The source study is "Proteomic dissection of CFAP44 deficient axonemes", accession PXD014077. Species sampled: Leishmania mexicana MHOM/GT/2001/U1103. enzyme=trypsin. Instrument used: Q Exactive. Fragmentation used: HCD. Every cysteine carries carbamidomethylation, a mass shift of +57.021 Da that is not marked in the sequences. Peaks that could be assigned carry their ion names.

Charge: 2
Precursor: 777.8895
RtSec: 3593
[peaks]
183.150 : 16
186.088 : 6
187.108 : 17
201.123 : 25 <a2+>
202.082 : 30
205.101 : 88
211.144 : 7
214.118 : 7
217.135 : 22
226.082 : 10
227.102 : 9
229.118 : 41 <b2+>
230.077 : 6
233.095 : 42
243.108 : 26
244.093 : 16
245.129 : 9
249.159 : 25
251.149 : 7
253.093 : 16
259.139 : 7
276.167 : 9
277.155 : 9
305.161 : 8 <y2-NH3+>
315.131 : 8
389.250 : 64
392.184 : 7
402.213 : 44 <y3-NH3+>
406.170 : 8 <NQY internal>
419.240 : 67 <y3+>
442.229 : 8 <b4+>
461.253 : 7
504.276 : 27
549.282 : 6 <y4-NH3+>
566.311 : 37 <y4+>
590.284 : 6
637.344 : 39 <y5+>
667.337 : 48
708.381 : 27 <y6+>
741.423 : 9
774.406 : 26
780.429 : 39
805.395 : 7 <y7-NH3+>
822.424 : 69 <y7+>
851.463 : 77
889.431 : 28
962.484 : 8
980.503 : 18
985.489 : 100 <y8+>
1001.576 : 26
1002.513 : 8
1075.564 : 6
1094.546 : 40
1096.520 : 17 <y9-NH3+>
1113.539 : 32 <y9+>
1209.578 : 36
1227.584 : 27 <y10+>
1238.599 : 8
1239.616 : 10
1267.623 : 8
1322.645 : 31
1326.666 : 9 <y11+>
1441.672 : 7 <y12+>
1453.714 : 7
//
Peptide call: IDVNQYNAAFPFR
How sure: 99%
Not ruled out: none in contention
Calculated monoisotopic mass: 1553.7627 Da | Precursor mass error: +1.1 ppm | Share of listed intensity explained: 38% | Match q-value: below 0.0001 | Residues the ladder does not order: P11-R13